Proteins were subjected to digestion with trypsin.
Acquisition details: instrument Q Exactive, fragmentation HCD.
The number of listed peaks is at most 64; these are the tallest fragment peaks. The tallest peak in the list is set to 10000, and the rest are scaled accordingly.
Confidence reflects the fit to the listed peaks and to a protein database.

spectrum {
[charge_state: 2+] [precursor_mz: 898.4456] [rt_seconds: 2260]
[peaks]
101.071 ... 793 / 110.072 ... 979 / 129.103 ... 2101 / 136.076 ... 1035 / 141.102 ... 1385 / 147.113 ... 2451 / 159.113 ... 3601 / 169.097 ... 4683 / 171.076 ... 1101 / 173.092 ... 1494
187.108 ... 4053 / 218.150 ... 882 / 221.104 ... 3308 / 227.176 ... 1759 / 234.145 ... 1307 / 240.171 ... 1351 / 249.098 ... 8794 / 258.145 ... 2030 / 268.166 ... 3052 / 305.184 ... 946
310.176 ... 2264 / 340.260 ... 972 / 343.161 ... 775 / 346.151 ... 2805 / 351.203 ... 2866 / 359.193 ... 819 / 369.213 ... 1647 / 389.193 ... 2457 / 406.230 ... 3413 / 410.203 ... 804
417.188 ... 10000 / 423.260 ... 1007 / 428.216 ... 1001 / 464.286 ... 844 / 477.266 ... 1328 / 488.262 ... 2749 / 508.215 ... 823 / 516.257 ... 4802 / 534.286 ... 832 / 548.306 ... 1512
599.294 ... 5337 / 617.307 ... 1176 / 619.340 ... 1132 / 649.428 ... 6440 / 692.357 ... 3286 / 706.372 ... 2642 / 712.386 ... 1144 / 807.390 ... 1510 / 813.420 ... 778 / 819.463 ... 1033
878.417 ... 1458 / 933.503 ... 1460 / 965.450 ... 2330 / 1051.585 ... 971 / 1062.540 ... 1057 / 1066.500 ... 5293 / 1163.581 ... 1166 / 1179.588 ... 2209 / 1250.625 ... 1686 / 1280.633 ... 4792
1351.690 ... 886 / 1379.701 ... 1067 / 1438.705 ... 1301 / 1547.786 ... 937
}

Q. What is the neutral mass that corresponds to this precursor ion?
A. 1794.877 Da [(m/z − 1.00728) × 2].

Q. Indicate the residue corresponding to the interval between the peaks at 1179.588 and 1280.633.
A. The spacing comes out at 101.045. That corresponds to threonine (T), residue mass 101.048.

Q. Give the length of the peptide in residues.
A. 18 residues long.

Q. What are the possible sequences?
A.
* [Gln->pyro-Glu]-QHPAVTITSADGTQSTAK - almost certain, 99%

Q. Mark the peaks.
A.
- y1, 147.113
- y2, 218.150
- y4, 406.230
- y5, 534.286
- y7, 692.357
- y8, 807.390
- y9, 878.417
- y10, 965.450
- y11, 1066.500
- y12, 1179.588
- y13, 1280.633
- y14, 1379.701
- y16, 1547.786
- b2, 249.098
- b3, 346.151
- b4, 417.188
- b5, 516.257
- b6, 617.307
- y1-H2O, 129.103
- b6-H2O, 599.294
- b8-H2O, 813.420
- a2, 221.104
- a4, 389.193
- a5, 488.262
- internal PA-CO, 141.102
- internal PA, 169.097
- internal TA, 173.092
- internal PAV, 268.166
- internal PAVT, 369.213
- imm Q, 101.071
- imm H, 110.072

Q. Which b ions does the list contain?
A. b2, b3, b4, b5 and b6.

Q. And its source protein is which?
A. LD22662p (SNF4Agamma, Q9VDD2), residues 768 to 785.

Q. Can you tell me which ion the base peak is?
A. m/z 417.188 = b4; the first 4 residues (QHPA), charge 1+.

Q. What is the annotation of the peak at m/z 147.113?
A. What appears at m/z 147.113 is y1, namely the last residue (K), charge 1+.